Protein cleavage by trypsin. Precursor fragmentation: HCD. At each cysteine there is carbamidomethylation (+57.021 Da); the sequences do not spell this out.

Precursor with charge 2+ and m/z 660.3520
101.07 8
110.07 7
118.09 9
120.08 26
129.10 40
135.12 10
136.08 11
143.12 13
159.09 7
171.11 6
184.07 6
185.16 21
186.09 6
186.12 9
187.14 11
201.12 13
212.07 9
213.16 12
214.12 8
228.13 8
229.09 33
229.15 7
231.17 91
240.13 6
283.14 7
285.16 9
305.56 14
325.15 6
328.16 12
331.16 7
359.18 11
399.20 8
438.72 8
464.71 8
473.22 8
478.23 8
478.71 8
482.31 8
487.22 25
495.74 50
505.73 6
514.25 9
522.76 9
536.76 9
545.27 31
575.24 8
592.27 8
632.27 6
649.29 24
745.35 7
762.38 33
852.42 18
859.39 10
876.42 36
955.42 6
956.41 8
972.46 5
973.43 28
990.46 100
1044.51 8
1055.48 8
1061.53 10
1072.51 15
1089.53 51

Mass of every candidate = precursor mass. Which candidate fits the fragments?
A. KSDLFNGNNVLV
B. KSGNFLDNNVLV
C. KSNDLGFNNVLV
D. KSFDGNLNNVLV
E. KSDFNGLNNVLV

E - KSDFNGLNNVLV.

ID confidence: confident
Identified fragments: 118.09 y1, 231.17 y2, 331.16 b3, 478.23 b4, 592.27 b5, 649.29 b6, 325.15 b6^2, 762.38 b7, 876.42 b8, 438.72 b8^2, 990.46 b9, 495.74 b9^2, 1089.53 b10, 545.27 b10^2, 213.16 y2-H2O, 575.24 b5-NH3, 632.27 b6-NH3, 745.35 b7-NH3, 859.39 b8-NH3, 972.46 b9-H2O, 973.43 b9-NH3, 487.22 b9-NH3^2, 1072.51 b10-NH3, 536.76 b10-NH3^2, 1061.53 a10, 143.12 internal GL-CO, 171.11 internal GL, 186.12 internal NV-CO, 214.12 internal NV, 228.13 internal LN, 229.09 internal NN, 285.16 internal NGL, 328.16 internal NNV, 399.20 internal NGLN, 120.08 imm(F)